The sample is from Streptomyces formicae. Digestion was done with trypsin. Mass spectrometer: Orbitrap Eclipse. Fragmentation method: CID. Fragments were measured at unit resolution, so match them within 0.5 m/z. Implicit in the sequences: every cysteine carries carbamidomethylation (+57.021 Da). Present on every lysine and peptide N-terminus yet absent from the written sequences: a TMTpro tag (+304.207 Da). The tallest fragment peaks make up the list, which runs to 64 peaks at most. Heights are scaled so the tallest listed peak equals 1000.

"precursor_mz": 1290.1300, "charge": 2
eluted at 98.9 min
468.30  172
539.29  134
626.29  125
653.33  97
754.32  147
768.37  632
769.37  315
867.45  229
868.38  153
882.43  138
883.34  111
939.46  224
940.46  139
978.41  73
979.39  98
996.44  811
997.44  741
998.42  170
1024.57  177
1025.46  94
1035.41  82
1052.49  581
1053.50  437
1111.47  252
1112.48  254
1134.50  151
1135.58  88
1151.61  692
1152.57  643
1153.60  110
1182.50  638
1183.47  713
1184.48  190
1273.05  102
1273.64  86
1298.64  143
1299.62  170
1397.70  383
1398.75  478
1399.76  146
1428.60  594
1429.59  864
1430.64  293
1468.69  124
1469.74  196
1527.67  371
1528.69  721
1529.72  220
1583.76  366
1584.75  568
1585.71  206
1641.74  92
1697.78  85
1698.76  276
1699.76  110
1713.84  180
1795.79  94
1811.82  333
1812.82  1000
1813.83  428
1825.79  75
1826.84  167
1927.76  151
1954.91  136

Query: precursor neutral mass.
Applying (m/z − 1.00728) × 2 yields 2578.245 Da.

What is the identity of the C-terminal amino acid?
Arginine, written R.

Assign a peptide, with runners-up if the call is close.
YANDNGIVFVADEIQSGFCR
Assignment confidence: 99%

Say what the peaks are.
468.30 b1, 539.29 b2 or y4, 626.29 y5, 653.33 b3, 754.32 y6, 768.37 b4, 769.37 b4 iso1, 867.45 y7, 868.38 y7 iso1, 882.43 b5, 939.46 b6, 940.46 b6 iso1, 978.41 y8-H2O, 979.39 y8-NH3, 996.44 y8, 1024.57 a7, 1035.41 b7-NH3, 1052.49 b7, 1053.50 b7 iso1, 1111.47 y9, 1134.50 b8-NH3, 1135.58 b8-NH3 iso1, 1151.61 b8, 1182.50 y10, 1298.64 b9, 1397.70 b10, 1428.60 y12, 1468.69 b11, 1527.67 y13, 1583.76 b12, 1697.78 y15, 1811.82 y16, 1825.79 b14

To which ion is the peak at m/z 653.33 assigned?
For m/z 653.33, the assignment is b3: the first 3 residues (YAN), charge 1+.